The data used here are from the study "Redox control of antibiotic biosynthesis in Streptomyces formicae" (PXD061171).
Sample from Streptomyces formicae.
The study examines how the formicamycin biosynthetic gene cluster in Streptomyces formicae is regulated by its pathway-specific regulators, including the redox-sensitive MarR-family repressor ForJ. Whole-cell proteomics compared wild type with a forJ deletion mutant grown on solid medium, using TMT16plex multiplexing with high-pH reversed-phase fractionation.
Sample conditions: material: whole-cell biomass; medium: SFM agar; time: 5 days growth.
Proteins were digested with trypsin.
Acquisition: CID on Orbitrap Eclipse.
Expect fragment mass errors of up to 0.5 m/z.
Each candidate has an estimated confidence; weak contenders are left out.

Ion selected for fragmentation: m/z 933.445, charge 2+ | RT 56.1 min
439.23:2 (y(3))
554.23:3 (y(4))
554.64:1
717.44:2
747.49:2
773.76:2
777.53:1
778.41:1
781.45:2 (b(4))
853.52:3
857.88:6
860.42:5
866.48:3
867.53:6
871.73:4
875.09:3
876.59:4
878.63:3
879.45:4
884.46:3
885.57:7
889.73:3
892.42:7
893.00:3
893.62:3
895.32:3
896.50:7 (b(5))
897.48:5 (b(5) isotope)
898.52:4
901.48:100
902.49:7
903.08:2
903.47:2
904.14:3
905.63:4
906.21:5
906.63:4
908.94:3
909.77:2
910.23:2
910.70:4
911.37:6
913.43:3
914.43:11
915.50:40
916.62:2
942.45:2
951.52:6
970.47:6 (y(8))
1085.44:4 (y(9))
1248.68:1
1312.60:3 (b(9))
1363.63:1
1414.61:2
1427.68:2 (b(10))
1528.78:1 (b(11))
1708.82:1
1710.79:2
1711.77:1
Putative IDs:
1. [+304.2071]-M[+15.9949]LTDDTVTDDTYR, 90%
Modified residues: a TMTpro tag on the N-terminus and oxidation on M1
Elemental formula: C71[13C]7H125N17[15N]2O31S
Intensity explained: 10%
Cleavages seen: 5 of 12
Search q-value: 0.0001
Protein match: UDP-glucose 4-epimerase (KY5_0698, A0A291Q2K6)
Residues: 277-289
Species: Streptomyces formicae
Precursor neutral mass: 1864.875 Da
Order not fixed by the main ion series: M1-D4, T6-D9, Y12-R13